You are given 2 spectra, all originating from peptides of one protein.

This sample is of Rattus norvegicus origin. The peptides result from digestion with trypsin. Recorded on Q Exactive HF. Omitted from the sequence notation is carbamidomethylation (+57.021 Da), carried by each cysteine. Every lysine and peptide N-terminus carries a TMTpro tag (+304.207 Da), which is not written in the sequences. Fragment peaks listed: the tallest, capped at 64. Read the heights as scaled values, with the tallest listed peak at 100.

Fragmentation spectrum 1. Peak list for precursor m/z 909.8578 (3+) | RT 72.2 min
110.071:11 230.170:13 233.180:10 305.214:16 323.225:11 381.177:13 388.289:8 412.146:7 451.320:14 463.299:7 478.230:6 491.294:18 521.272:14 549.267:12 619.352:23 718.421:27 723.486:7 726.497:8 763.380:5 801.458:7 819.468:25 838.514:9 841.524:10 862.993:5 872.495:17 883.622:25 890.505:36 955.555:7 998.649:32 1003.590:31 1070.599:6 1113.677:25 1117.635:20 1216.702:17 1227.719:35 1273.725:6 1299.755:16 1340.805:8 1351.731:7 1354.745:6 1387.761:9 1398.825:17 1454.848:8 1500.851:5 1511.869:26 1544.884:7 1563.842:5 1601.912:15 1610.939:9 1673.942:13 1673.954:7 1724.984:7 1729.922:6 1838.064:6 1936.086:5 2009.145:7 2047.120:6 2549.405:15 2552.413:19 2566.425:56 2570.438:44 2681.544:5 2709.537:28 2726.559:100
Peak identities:
m/z 890.51: b5
m/z 1227.72: y5
m/z 998.65: y3
m/z 1003.59: b6
m/z 718.42: b3
m/z 1511.87: y8
m/z 1113.68: y4
m/z 819.47: b4
m/z 883.62: y2
m/z 619.35: b2
m/z 1117.64: b7
m/z 491.29: b1
m/z 1216.70: b8
m/z 872.50: b5-H2O
m/z 305.21: whole tag
m/z 451.32: y1
m/z 1387.76: b10
m/z 1610.94: y9
m/z 1454.85: y7
m/z 1340.81: y6
m/z 801.46: b4-H2O
m/z 1724.98: y10
m/z 463.30: a1
m/z 1729.92: b13
m/z 1838.06: y11
m/z 1273.73: b9
m/z 862.99: y10(2+)
m/z 1500.85: b11
First choice: WQVTAINVGNINN[+0.9840]DKK - 0.98

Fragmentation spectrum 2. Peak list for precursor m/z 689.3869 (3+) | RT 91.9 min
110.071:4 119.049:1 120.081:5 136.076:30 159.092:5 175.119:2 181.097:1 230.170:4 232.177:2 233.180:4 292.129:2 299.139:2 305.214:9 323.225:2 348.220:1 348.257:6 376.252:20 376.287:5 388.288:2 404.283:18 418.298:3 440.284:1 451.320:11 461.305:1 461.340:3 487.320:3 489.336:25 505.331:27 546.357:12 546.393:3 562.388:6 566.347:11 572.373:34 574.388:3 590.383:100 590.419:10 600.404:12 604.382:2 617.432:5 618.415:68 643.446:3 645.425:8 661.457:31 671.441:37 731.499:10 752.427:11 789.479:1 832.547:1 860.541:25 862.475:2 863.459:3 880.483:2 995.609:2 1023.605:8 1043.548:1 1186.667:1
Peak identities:
m/z 618.42: b3
m/z 136.08: Y immonium
m/z 505.33: b2
m/z 860.54: b5
m/z 600.40: b3-H2O
m/z 451.32: y1
m/z 566.35: y2
m/z 752.43: y3
m/z 731.50: b4
m/z 590.42: a3
m/z 305.21: whole tag
m/z 1023.61: b6
m/z 159.09: W immonium
m/z 863.46: y4-NH3
m/z 418.30: b1
m/z 487.32: b2-H2O
m/z 862.48: y4-H2O
m/z 880.48: y4
m/z 995.61: a6
m/z 1186.67: b7
m/z 832.55: a5
m/z 1043.55: y5
First choice: LSLIEYYQWDK - 0.99

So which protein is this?
Glutamate receptor 2 (Gria2, P19491).

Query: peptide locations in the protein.
LSLIEYYQWDK (137-147), WQVTAINVGNINNDKK (173-188).

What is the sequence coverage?
3%, that is 27 of 883 residues.